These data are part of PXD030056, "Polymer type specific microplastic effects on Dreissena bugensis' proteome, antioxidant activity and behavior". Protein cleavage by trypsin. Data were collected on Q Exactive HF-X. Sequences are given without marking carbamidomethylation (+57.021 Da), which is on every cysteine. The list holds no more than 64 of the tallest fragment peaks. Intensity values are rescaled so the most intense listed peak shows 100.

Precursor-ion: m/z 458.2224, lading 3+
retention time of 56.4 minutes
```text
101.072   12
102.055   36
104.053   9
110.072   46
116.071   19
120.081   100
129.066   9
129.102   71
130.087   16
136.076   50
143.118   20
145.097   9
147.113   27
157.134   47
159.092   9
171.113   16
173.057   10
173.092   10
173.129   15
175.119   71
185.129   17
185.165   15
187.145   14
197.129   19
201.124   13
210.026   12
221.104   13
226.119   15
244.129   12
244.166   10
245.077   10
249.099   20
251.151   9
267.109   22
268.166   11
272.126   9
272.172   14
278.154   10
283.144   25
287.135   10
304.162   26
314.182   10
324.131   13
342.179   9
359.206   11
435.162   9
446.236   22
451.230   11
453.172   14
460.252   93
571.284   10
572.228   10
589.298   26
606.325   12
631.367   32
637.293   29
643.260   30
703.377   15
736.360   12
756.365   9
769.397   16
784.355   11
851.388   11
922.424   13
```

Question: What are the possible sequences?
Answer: AIEHADFEGVER (high)

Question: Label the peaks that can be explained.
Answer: 102.055 imm(E) | 110.072 imm(H) | 120.081 imm(F) | 157.134 a2 | 175.119 y1 | 185.129 b2 | 226.119 b4++ | 249.099 EH-H2O internal | 267.109 EH internal | 287.135 y2-NH3 | 304.162 y2 | 324.131 HAD internal | 451.230 b4 | 453.172 EHAD internal | 460.252 y4 | 571.284 y5-H2O | 589.298 y5 | 637.293 b6 | 736.360 y6 | 756.365 a7 | 784.355 b7 | 851.388 y7 | 922.424 y8